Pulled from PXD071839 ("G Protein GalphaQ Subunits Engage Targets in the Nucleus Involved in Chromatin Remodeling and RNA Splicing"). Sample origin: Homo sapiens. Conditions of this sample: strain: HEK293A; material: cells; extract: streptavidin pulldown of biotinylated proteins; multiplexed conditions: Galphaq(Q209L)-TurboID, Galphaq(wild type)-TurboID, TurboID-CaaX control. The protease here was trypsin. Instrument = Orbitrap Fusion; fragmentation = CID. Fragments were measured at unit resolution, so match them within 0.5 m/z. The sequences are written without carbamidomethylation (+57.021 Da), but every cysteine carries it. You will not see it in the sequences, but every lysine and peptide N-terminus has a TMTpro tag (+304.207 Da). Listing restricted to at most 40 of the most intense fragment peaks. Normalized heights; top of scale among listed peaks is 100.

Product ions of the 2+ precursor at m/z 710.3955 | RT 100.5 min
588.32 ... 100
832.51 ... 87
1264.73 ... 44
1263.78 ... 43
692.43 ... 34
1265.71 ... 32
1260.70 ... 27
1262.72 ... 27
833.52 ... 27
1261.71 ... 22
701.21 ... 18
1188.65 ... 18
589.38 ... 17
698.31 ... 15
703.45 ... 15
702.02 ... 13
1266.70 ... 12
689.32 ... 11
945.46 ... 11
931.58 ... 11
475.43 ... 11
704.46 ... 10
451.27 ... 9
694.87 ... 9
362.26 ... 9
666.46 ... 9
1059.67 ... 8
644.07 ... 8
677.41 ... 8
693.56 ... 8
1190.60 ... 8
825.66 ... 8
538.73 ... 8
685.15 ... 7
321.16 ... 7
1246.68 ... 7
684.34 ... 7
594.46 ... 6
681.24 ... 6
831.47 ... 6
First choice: GLLEDVQEGR
ID confidence: 99%
PTMs: only the fixed ones | Chemical formula: C54[13C]7H103N15[15N]2O21 | Error: +5.2 ppm | Species: Homo sapiens | Neutral mass: 1418.776 Da
Assignments: 362.26 is b1 | 475.43 is b2 | 588.32 is y5 | 589.38 is y5 M+1 | 701.21 is precursor-H2O++ | 703.45 is y6 | 832.51 is b5 or y7 | 931.58 is b6 | 945.46 is y8 | 1059.67 is b7 | 1188.65 is b8